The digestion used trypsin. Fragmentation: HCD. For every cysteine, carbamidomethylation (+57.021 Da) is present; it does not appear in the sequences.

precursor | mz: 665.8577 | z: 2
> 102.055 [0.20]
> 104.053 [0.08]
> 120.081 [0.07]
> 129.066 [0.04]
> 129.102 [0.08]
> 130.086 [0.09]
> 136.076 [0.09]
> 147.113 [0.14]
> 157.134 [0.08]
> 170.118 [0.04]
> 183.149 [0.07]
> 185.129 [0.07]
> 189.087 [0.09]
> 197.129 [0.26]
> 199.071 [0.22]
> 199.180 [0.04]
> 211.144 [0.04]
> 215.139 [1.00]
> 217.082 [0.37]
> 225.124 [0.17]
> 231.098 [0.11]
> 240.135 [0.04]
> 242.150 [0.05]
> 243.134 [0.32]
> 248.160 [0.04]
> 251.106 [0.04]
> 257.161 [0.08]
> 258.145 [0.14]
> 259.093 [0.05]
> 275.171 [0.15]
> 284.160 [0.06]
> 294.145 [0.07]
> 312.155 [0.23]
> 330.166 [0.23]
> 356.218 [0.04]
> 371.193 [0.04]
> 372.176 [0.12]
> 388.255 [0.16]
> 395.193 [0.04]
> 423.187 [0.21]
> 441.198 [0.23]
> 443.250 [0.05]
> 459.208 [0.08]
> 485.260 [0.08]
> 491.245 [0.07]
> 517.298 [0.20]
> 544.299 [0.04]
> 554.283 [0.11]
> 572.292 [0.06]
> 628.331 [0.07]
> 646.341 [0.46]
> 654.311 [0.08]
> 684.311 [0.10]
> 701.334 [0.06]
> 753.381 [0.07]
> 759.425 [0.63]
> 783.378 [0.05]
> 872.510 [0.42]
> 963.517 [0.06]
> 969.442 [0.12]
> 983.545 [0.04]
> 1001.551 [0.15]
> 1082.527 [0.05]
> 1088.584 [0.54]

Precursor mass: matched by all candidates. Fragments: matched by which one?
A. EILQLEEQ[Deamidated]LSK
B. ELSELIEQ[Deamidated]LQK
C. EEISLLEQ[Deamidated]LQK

Answer: B
Matched b and y ions stand at 4 for A, 13 for B and 11 for C.

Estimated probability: 99%
Annotation:
a1 102.055
y1-H2O 129.102
y1-NH3 130.086
y1 147.113
internal-SE-CO 189.087
internal-SE-H2O 199.071
a2 215.139
internal-SE 217.082
b2-H2O 225.124
internal-EQ[Deamidated]-CO 231.098
internal-LQ 242.150
b2 243.134
y2-H2O 257.161
y2-NH3 258.145
internal-EQ[Deamidated] 259.093
y2 275.171
b3-H2O 312.155
b3 330.166
internal-ELI 356.218
internal-Q[Deamidated]LQ 371.193
internal-IEQ[Deamidated] 372.176
y3 388.255
b4-H2O 441.198
internal-LSEL 443.250
b4 459.208
internal-ELIE 485.260
y4 517.298
a5 544.299
b5-H2O 554.283
b5 572.292
y5-H2O 628.331
y5 646.341
y6 759.425
y7 872.510
y8-H2O 983.545
y8 1001.551
y9 1088.584